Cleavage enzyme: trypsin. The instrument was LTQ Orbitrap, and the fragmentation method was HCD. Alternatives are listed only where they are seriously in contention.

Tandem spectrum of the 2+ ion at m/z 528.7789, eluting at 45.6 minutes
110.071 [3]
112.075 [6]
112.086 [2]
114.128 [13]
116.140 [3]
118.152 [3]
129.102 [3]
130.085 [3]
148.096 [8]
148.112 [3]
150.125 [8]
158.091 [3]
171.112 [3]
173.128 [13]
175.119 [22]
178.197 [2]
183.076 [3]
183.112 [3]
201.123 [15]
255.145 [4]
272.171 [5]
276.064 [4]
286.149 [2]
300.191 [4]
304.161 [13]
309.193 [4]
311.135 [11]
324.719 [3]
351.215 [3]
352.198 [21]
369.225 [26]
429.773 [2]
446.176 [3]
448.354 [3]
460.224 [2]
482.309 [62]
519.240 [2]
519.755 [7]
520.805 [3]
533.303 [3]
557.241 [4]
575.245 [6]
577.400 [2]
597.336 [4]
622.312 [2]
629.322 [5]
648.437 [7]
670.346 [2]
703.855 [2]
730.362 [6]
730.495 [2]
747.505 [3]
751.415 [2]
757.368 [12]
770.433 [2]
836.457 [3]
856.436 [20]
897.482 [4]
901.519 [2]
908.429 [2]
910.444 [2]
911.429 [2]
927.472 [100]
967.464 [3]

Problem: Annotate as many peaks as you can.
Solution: 175.119 = y1, 272.171 = y2, 369.225 = y3, 482.309 = y4, 597.336 = y5, 757.368 = y6, 856.436 = y7, 927.472 = y8, 130.085 = b1, 201.123 = b2, 300.191 = b3, 460.224 = b4, 575.245 = b5, 158.091 = y1-17, 255.145 = y2-17, 351.215 = y3-18, 352.198 = y3-17, 910.444 = y8-17, 183.112 = b2-18, 557.241 = b5-18, 173.128 = a2, 171.112 = internal AV, 276.064 = internal C(+57.02)D, 112.086 = Imm-R-17

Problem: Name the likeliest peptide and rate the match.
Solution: (+28.03)-TAVC(+57.02)DIPPR
Chance of being right: 90%
Alternative assignments: none

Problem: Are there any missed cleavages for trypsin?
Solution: The peptide contains none.